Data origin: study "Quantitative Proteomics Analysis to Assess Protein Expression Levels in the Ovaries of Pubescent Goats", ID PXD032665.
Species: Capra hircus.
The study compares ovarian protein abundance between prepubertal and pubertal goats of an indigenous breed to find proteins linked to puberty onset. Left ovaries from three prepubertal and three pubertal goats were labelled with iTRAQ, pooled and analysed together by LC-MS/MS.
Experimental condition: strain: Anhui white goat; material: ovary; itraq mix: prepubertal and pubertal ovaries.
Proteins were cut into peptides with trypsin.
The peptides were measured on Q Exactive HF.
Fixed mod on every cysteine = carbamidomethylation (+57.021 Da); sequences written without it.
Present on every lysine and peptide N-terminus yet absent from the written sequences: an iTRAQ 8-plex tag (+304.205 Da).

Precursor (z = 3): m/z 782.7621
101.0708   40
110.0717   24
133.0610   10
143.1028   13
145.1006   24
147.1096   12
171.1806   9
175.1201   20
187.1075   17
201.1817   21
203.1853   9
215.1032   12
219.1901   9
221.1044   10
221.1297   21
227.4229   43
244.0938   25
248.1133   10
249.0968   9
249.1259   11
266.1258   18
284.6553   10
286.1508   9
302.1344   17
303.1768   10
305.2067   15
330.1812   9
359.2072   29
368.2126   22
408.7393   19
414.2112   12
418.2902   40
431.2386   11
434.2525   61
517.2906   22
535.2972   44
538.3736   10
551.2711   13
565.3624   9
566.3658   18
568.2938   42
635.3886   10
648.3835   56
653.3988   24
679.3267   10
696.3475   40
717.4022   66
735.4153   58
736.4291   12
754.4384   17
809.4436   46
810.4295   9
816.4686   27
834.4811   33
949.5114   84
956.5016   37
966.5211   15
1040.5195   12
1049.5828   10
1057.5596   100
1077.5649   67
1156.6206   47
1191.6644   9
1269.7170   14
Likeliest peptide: ETLSVDQLVTFLQHQQR (confident, 99%)
Formula: C96[13C]7H168N29[15N]O32 | Theoretical neutral mass: 2345.2646 Da | Precursor error: -0.1 ppm | Matched intensity: 69% | Cleavages seen: 16 of 16 | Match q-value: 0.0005 | Order not shown by the fragments: none
Labelled peaks:
101.0708,imm Q
110.0717,imm H
175.1201,y1
187.1075,internal SV
215.1032,internal VD
244.0938,internal DQ
266.1258,internal QH
284.6553,y4 2+
286.1508,y2-NH3
302.1344,internal SVD
303.1768,y2
414.2112,y3-NH3
431.2386,y3
434.2525,b1
517.2906,b2-H2O
535.2972,b2
551.2711,y4-NH3
568.2938,y4
648.3835,b3
679.3267,y5-NH3
696.3475,y5
717.4022,b4-H2O
735.4153,b4
809.4436,y6
816.4686,b5-H2O
834.4811,b5
949.5114,b6
956.5016,y7
1040.5195,y8-NH3
1057.5596,y8
1077.5649,b7
1156.6206,y9
1269.7170,y10